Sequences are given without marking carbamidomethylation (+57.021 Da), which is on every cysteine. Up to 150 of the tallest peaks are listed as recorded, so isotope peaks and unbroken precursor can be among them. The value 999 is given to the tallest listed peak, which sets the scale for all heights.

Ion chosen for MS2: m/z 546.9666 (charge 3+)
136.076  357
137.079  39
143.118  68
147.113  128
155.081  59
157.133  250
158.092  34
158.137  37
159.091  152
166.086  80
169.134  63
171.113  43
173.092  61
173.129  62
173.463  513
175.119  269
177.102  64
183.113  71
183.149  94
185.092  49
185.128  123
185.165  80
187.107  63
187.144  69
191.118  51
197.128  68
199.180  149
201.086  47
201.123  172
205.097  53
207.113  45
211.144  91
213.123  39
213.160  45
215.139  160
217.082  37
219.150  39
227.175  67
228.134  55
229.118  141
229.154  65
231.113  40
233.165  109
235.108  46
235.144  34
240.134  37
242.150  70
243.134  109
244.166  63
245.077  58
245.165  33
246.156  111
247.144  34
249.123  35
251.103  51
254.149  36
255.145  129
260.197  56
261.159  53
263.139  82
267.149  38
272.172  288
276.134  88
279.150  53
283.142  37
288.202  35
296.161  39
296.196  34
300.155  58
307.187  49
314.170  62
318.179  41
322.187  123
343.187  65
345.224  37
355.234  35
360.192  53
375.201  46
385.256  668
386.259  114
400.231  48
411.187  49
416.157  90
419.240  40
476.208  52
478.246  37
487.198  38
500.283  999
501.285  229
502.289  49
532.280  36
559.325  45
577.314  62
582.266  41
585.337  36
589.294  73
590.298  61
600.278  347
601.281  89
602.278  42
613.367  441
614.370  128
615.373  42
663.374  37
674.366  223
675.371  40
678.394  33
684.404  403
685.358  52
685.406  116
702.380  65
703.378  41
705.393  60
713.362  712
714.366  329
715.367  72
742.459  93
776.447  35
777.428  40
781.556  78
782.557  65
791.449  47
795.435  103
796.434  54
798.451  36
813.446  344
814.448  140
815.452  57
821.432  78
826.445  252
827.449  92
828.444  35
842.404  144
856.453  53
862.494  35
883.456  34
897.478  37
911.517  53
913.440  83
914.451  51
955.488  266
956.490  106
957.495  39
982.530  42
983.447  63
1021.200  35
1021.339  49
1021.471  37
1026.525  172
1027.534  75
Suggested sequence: LAHYDILEALDLPR
Confidence: almost certain
Could also be: nothing close
Mods: none | Calculated monoisotopic mass: 1637.8777 Da | Precursor mass error: +0.2 ppm | Share of listed intensity explained: 62% | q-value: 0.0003 | Neutral mass: 1637.878 Da | Stretches of unproven order: L1-A2, Y4-D5
Identified fragments:
175.119: y1
272.172: y2
385.256: y3
500.283: y4
613.367: y5
307.187: y5 2+
684.404: y6
813.446: y7
185.128: b2
322.187: b3
600.278: b5
713.362: b6
826.445: b7
955.488: b8
478.246: b8 2+
1026.525: b9
158.092: y1-NH3
255.145: y2-NH3
795.435: y7-H2O
582.266: b5-H2O
157.133: a2
798.451: a7
173.092: internal-EA-CO
183.149: internal-LP-CO
199.180: internal-IL-CO
201.086: internal-EA
201.123: internal-DI-CO
211.144: internal-LP
215.139: internal-LE-CO
227.175: internal-IL
229.118: internal-DI
243.134: internal-LE
296.161: internal-LEA-H2O
300.155: internal-ALD
314.170: internal-LEA
416.157: internal-HYD
136.076: Y immonium
137.079: Y immonium isotope
158.137: a2 isotope
386.259: y3 isotope
501.285: y4 isotope
502.289: y4 2nd isotope
601.281: b5 isotope
614.370: y5 isotope
615.373: y5 2nd isotope
685.406: y6 isotope
714.366: b6 isotope
715.367: b6 2nd isotope
796.434: y7-H2O isotope
814.448: y7 isotope
815.452: y7 2nd isotope
827.449: b7 isotope
956.490: b8 isotope
957.495: b8 2nd isotope
1027.534: b9 isotope

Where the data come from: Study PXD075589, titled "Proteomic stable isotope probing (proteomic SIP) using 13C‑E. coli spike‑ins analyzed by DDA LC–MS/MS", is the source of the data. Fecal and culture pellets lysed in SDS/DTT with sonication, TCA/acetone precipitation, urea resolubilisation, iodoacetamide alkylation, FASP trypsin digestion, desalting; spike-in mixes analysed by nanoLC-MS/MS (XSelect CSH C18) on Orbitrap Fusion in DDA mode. Sample conditions: organism: mouse gut microbiome with Escherichia coli spike-in; material: feces peptides spiked with E. coli peptides; treatment: 13C-labeled E. coli peptide spike-in; dose: 2 atom% 13C. Protein cleavage by trypsin. Fragment spectra were generated by HCD and measured on Orbitrap Fusion.